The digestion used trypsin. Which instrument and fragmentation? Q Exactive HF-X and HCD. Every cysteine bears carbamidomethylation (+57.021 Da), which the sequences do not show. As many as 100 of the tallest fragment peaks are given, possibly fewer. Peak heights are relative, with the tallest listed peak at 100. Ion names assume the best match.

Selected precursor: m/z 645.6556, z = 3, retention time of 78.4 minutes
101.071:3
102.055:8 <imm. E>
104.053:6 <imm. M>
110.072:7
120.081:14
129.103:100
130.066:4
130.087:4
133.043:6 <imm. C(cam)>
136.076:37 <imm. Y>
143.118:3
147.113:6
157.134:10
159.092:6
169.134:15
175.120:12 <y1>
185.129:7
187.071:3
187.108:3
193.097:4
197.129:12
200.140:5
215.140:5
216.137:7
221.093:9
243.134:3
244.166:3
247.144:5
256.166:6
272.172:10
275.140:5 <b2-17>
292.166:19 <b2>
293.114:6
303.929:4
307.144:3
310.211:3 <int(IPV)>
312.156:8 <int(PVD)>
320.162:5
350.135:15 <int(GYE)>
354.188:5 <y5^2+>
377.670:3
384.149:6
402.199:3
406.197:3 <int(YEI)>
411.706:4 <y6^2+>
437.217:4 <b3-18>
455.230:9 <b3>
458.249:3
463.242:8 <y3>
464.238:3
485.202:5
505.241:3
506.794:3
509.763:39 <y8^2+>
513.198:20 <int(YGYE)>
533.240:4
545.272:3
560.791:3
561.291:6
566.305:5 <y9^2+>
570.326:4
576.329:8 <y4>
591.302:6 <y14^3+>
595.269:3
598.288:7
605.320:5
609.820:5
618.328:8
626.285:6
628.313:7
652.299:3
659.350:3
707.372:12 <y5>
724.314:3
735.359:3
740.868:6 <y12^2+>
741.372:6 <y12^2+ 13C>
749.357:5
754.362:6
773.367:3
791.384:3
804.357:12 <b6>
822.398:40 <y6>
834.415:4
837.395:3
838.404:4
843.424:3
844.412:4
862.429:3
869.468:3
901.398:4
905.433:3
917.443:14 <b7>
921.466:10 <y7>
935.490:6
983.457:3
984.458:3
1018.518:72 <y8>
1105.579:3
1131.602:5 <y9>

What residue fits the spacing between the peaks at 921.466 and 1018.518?
The residue matching the gap of 97.052 is proline (P), residue mass 97.053.

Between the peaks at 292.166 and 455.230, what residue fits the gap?
The residue matching the gap of 163.064 is tyrosine (Y), residue mass 163.063.

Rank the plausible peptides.
1) YKYGYEIPVDMLCKR (0.99)